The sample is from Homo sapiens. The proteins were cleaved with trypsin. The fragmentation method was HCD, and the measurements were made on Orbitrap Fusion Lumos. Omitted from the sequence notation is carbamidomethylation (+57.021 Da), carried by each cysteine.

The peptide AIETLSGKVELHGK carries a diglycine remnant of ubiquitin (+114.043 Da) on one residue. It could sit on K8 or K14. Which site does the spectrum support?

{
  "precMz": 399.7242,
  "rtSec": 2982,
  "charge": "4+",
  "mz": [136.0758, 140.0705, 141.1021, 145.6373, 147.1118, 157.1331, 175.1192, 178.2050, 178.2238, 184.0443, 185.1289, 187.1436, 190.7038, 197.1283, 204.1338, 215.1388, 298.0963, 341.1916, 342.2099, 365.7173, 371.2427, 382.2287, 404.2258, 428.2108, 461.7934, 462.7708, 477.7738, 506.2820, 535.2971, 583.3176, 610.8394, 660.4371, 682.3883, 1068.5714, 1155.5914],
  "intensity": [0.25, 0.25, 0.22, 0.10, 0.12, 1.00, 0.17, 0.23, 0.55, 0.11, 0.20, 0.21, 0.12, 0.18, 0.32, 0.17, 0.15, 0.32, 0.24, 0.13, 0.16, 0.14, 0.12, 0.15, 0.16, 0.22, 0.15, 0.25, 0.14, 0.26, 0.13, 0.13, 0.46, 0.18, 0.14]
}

The modification is assigned to K8: AIETLSGK[+114.0429]VELHGK. Take y_2+ at 204.1338, y_3+ at 341.1916 and y_6+ at 682.3883: this evidence fits K8 and not K14.

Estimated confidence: almost certain
Fragment matches:
m/z 147.1118: y_1+
m/z 204.1338: y_2+
m/z 341.1916: y_3+
m/z 583.3176: y_5+
m/z 682.3883: y_6+
m/z 462.7708: y_7++
m/z 1068.5714: y_9+
m/z 185.1289: b_2+
m/z 157.1331: a_2+